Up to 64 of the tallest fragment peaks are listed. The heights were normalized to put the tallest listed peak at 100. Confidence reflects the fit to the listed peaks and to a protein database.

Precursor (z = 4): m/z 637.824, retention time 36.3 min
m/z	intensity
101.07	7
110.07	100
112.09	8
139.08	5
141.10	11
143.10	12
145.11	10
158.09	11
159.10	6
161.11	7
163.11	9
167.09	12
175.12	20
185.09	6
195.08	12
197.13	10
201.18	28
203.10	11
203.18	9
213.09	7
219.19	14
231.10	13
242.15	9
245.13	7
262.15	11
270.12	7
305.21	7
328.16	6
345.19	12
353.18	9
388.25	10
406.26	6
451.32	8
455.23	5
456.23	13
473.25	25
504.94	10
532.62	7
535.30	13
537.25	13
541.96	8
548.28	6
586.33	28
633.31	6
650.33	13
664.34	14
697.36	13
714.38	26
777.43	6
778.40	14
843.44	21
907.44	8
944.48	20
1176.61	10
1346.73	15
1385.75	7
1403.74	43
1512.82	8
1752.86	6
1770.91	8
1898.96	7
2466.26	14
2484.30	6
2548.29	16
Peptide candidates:
1. [iTRAQ8plex]-TEELNREVAGHTEQLQM[Oxidation]SR: 99%
Modifications: an iTRAQ 8-plex tag on the N-terminus and oxidation on M17
Bonds covered: 13 of 18
Protein match: Keratin, type I cytoskeletal 19 (KRT19, P08727)
Neutral mass: 2547.267 Da
Interpreted peaks:
imm(Q) 101.07
imm(H) 110.07
imm(R-NH3) 112.09
y1-NH3 158.09
y1 175.12
int(TE-CO) 203.10
int(TE) 231.10
int(QL) 242.15
y2-NH3 245.13
y2 262.15
whole tag 305.21
y3-CH4SO 345.19
b1 406.26
b2 535.30
y4 537.25
y5-CH4SO 586.33
precursor-H2O++++ 633.31
y5 650.33
b3 664.34
b4 777.43
y6 778.40
y7-CH4SO 843.44
y7 907.44
y8-CH4SO 944.48
b7 1176.61
b9 1346.73
b10-H2O 1385.75
b10 1403.74
b13-H2O 1752.86
b13 1770.91
b14 1898.96

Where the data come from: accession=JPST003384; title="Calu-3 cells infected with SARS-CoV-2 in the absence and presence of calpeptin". The analysed material came from Homo sapiens. Sample conditions: strain: Calu-3; material: cells. The proteins underwent trypsin digestion. MS instrument: TripleTOF 5600.